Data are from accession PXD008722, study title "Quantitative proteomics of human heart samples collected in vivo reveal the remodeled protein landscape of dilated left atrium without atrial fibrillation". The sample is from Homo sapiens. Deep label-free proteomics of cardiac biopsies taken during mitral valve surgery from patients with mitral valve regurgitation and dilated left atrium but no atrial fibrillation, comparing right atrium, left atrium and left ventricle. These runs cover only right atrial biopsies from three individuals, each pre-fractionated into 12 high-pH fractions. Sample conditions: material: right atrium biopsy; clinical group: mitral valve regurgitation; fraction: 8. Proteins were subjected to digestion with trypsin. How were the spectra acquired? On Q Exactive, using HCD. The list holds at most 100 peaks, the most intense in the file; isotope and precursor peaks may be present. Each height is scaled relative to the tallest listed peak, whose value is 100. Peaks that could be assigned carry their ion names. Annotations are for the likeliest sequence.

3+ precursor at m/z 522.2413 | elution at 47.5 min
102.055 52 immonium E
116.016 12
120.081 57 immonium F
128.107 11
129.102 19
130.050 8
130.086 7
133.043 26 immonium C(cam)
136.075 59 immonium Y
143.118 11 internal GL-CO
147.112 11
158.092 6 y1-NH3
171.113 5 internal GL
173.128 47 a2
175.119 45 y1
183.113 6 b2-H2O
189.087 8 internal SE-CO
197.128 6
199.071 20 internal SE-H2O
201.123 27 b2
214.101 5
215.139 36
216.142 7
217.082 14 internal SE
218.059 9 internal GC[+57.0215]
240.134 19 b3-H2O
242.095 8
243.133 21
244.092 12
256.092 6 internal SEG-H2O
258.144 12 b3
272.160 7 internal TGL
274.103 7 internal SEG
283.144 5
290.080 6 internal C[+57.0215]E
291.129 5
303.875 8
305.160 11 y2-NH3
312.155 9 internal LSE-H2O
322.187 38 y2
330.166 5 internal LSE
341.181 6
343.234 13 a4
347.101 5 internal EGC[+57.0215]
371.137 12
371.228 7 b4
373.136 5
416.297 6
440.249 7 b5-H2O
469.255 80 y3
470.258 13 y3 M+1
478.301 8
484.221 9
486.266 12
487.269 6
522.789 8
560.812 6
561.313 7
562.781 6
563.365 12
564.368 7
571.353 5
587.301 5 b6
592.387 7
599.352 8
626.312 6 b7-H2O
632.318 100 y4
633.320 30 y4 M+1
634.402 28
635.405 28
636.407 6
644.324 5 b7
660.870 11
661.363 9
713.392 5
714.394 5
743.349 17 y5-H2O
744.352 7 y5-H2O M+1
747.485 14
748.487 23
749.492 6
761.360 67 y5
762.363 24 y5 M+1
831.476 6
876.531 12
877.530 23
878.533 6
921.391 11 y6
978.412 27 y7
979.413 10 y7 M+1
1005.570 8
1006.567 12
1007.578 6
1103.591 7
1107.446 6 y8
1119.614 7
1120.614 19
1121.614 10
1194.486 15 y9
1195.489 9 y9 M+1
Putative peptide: VTGLSEGC[+57.0215]EYFFR - 0.99
PTMs: carbamidomethylation on C8
Molecular formula: C70H101N17O22S
Calculated monoisotopic mass: 1563.7028 Da
Error: -0.5 ppm
Intensity explained: 63%
Bond coverage: 11 of 12
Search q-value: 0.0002
From protein: Titin (TTN, Q8WZ42)
Protein's organism: Homo sapiens
Neutral mass: 1563.702 Da